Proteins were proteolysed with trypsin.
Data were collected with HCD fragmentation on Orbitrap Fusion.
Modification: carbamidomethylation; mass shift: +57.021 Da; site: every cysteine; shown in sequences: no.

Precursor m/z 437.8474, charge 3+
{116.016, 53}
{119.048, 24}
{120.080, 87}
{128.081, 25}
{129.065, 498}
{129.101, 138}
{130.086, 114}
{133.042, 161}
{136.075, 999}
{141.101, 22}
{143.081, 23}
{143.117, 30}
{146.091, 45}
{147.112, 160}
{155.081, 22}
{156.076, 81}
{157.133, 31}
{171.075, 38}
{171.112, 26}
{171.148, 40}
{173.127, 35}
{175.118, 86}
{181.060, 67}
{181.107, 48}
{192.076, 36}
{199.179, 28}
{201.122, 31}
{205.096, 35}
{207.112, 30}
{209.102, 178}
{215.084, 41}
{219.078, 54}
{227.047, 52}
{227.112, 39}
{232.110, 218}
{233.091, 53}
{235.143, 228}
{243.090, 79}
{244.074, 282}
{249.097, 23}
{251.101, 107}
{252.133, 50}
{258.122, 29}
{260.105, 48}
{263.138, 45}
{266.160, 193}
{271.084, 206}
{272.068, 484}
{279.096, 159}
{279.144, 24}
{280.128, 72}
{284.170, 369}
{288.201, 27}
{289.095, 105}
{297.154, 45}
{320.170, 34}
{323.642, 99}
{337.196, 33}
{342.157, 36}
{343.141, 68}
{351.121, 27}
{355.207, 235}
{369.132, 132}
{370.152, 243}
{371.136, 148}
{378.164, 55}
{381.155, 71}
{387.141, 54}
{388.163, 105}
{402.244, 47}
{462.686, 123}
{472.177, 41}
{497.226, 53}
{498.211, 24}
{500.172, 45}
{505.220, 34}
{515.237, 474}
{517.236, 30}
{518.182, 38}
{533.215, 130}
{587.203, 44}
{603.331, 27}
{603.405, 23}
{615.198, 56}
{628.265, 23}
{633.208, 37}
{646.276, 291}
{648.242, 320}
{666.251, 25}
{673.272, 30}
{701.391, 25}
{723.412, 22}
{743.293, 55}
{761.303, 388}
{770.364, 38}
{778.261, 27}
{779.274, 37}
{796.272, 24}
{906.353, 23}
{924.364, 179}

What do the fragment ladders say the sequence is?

The neutral mass calculated from the precursor m/z 437.8474 and charge 3+ is 1310.520 Da.

The y ladder begins at 19.018 (water plus a proton) and is read from the C-terminus:
y1 147.112: +128.094 = K
y2 284.170: +137.058 = H
y3 355.207: +71.037 = A
y4 515.237: +160.030 = C(+57.02)
y5 646.276: +131.039 = M
y6 761.303: +115.027 = D
y7 924.364: +163.061 = Y
What is left from the last y ion to MH+: 387.16 = an unresolved gap

b ions: N-terminus first, starting mass one proton (1.007):
b2 289.095: +288.088 = tentatively C(+57.02) + Q, order unknown
b3 388.163: +99.068 = V
b5 666.251: +278.088 = tentatively D + Y, or M + M(+15.99), order unknown

That gives (288.088 Da)VYDMCAHK; these steps do not settle the rest.

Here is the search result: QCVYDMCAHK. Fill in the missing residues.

288.088: QC(cam), 288.089 by calculation
Whole peptide: calculated 1310.521 Da, measured 1310.520.

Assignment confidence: near certain, 99%
Identified fragments: 136.075 imm(Y), 272.068 b2-NH3, 515.237 y4, 761.303 y6, 284.170 y2, 648.242 b5-H2O, 646.276 y5, 370.152 b3-H2O, 355.207 y3, 235.143 internal VY-CO, 232.110 internal CV-CO, 271.084 b2-H2O, 266.160 y2-H2O, 924.364 y7, 209.102 internal AH, 133.042 imm(C(cam)), 147.112 y1, 279.096 internal YD, 371.136 b3-NH3, 129.101 y1-H2O, 369.132 internal CAH, 533.215 b4-H2O, 462.686 y7^2, 130.086 y1-NH3, 251.101 internal YD-CO, 289.095 b2, 388.163 b3, 323.642 y5^2, 381.155 y6^2, 378.164 internal VYD, 743.293 y6-H2O, 497.226 y4-H2O, 181.107 internal AH-CO, 260.105 internal CV, 500.172 internal MCAH, 263.138 internal VY, 779.274 b6-H2O, 337.196 y3-H2O, 258.122 y4^2, 666.251 b5, 498.211 y4-NH3, 906.353 y7-H2O